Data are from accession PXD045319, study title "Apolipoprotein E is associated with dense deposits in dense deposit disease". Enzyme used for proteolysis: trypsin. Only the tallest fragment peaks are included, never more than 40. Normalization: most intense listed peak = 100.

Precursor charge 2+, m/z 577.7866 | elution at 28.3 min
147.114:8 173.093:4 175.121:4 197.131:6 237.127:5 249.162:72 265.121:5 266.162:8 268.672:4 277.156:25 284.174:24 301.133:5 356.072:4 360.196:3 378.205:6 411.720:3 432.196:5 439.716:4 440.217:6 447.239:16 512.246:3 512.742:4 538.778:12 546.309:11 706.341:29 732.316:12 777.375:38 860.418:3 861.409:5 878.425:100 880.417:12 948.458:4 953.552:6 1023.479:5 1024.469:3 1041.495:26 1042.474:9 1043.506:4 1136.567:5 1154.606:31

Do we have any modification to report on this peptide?
Yes, carbamidomethylation on C5.

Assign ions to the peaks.
147.114 y1+ +K
284.174 y2+ +H
447.239 y3+ +Y
546.309 y4+ +V
706.341 y5+ +C[+57.0215]
777.375 y6+ +A
878.425 y7+ +T
439.716 y7++
1041.495 y8+ +Y
277.156 b2+ +LY
378.205 b3+ +T
266.162 y2-H2O+
860.418 y7-H2O+
1023.479 y8-H2O+
1024.469 y8-NH3+
512.246 y8-H2O++
512.742 y8-NH3++
360.196 b3-H2O+
249.162 a2+
173.093 TA internal
237.127 YT-CO internal
265.121 YT internal
301.133 YH internal
432.196 TAC[+57.0215]V internal

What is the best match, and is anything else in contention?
{"LYTAC[+57.0215]VYHK": 0.99}

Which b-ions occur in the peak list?
b2 and b3.

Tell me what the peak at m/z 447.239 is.
Ion: y3+. m/z: 447.239. Corresponds to the last 3 residues (YHK), charge 1+.